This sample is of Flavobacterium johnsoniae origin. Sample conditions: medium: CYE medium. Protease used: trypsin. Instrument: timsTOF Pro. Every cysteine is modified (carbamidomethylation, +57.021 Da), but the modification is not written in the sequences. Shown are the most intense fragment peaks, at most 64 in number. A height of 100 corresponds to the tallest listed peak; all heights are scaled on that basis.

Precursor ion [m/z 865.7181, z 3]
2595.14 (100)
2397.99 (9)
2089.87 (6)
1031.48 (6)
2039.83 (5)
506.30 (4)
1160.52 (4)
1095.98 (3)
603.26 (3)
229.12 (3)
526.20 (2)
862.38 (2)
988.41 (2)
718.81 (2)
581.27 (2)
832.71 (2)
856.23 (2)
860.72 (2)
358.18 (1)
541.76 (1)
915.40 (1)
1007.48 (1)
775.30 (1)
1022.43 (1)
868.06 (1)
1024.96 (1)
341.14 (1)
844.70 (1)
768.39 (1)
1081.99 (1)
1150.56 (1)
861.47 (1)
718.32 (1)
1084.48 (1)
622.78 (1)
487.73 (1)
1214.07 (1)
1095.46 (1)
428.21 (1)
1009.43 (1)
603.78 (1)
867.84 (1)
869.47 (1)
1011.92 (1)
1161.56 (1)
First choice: no peptide assigned
Precursor neutral mass: 2594.132 Da